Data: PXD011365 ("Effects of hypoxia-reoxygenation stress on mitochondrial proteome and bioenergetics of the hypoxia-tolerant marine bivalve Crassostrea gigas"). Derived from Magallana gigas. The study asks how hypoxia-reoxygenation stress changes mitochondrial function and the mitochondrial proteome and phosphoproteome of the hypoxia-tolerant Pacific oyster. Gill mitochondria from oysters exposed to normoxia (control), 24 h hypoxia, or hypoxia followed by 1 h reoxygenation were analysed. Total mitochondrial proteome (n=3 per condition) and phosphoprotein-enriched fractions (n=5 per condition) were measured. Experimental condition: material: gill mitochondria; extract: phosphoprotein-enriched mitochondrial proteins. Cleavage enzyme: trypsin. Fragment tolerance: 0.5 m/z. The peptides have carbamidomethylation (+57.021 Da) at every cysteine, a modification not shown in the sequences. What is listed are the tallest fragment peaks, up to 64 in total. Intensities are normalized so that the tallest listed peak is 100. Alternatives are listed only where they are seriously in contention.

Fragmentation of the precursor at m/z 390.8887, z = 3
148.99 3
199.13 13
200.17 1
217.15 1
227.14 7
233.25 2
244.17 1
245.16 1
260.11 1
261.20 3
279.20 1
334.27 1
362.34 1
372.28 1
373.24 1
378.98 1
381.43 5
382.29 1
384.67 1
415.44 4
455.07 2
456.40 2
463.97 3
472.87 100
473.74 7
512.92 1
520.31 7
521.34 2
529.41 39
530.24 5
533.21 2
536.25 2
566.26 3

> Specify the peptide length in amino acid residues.
10 residues in total.

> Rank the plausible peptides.
#1 ILDSTFHLPK, 99%

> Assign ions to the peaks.
415.44 y7++
472.87 y8++
529.41 y9++
520.31 y9-H2O++
199.13 a2+

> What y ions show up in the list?
y7, y8 and y9.